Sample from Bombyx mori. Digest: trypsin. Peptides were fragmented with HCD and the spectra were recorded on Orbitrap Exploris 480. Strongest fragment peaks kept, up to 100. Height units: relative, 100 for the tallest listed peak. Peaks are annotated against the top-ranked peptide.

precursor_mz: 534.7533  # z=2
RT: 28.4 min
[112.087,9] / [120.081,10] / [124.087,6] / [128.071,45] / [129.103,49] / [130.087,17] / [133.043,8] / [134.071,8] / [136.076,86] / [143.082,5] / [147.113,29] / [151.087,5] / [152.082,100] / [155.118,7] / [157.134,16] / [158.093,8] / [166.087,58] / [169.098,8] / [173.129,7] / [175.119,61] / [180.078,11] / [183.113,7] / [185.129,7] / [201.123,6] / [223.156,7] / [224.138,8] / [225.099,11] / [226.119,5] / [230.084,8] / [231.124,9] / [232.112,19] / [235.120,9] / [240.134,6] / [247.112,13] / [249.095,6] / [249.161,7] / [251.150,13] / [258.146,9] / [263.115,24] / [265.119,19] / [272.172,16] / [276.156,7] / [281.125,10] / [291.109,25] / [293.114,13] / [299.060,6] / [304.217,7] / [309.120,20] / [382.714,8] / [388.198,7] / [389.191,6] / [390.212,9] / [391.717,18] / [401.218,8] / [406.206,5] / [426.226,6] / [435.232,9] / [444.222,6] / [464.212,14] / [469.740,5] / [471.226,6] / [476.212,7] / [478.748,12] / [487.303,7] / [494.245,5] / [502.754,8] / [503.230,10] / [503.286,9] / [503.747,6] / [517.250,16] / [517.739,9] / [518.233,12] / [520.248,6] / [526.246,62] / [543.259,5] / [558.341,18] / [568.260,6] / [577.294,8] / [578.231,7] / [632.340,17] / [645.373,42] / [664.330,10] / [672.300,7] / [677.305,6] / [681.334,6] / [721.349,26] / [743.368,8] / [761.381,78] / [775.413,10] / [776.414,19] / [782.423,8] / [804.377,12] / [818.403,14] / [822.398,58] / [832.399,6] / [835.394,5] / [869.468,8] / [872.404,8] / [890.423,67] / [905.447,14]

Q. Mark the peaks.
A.
175.12	y1+ +R
464.21	y4+ +SSD
577.29	y5+ +I
664.33	y6+ +S
721.35	y7+ +G
822.40	y8+ +T
247.11	b2+ +VM(+15.99)
158.09	y1-NH3+
476.21	y9-H2O++
183.11	b2-CH4SO+
502.75	precursor-CH4SO++
526.25	precursor-NH3++
112.09	immonium R-NH3

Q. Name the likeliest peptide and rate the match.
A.
* VM(+15.99)TGSISSDR, probability 99%
Probable co-eluting peptide: LSSHSAAAGLR [z=2] - b2+ 201.12, y5+ 487.30, y6+ 558.34, y7+ 645.37, y9+ 869.47